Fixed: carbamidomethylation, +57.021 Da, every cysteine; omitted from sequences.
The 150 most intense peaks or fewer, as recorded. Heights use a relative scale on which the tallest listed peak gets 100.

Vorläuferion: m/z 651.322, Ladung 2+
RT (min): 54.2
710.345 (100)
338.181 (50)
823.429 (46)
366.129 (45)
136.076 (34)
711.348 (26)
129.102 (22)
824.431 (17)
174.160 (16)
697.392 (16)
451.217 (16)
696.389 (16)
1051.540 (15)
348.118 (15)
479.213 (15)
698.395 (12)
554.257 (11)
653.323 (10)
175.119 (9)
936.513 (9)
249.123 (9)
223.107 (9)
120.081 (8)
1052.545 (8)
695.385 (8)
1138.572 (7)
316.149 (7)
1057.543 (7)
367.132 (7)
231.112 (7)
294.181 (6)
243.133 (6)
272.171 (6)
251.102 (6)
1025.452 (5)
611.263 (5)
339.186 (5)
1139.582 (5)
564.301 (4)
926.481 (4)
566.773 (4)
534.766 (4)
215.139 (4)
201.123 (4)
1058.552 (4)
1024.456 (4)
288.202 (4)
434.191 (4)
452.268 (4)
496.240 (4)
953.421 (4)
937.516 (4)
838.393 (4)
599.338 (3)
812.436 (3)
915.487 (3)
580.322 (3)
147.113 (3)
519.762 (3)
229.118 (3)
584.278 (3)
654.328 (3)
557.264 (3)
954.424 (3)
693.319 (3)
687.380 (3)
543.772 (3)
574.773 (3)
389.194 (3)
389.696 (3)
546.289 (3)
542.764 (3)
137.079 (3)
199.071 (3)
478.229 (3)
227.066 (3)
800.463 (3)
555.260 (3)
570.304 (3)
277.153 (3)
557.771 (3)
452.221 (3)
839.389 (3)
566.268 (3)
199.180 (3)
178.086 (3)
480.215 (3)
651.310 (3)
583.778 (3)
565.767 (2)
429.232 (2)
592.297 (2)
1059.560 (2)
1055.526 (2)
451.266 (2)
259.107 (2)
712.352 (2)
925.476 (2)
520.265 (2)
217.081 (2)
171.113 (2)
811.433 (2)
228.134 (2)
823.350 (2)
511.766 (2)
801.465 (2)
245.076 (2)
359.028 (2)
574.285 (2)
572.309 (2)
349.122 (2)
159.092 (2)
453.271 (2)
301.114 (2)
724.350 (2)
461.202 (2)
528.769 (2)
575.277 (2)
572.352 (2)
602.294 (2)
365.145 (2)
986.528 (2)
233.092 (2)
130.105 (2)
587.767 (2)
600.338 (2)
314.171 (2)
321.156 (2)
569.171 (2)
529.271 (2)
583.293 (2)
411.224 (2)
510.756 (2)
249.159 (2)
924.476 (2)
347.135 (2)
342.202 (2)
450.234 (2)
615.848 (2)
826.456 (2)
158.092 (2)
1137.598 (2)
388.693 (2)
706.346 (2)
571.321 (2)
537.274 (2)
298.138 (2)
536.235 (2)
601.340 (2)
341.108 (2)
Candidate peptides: {"YSN(deam)LLGVTDYR": 0.50, "YSN(deam)LIGVTDYR": 0.50}
Fragment annotation (top candidate): {"136.076": "imm. Y", "137.079": "imm. Y iso1", "158.092": "y1-NH3", "171.113": "int. LG", "175.119": "y1", "199.071": "int. TD-H2O", "201.123": "int. VT", "217.081": "int. TD", "223.107": "a2", "229.118": "int. N(deam)L", "233.092": "b2-H2O", "251.102": "b2", "298.138": "int. SN(deam)L-H2O", "316.149": "int. SN(deam)L", "321.156": "y2-NH3", "338.181": "y2", "339.186": "y2 iso1", "342.202": "int. N(deam)LL", "348.118": "b3-H2O", "349.122": "b3-H2O iso1", "366.129": "b3", "367.132": "b3 iso1", "429.232": "int. SN(deam)LL", "451.217": "a4", "452.221": "a4 iso1", "461.202": "b4-H2O", "479.213": "b4", "480.215": "b4 iso1", "554.257": "y4", "555.260": "y4 iso1", "564.301": "a5", "574.285": "b5-H2O", "592.297": "b5", "653.323": "y5", "654.328": "y5 iso1", "693.319": "y6-NH3", "710.345": "y6", "711.348": "y6 iso1", "712.352": "y6 iso2", "823.429": "y7", "824.431": "y7 iso1", "936.513": "y8", "937.516": "y8 iso1", "1051.540": "y9", "1052.545": "y9 iso1", "1138.572": "y10", "1139.582": "y10 iso1"}

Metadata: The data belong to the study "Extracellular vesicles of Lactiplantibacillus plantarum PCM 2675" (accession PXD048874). EVs from cells on MRS agar by differential centrifugation; 20 µg protein in SDS Tris buffer, sonicated, TCA precipitated, Trypsin/Lys-C digested; nanoLC (UltiMate 3000) with Q Exactive HF, data-dependent MS/MS. Experimental condition: organism: Lactiplantibacillus plantarum; strain: PCM 2675; material: extracellular vesicles; medium: MRS agar. Cleaved with trypsin. Spectrometer: Q Exactive HF.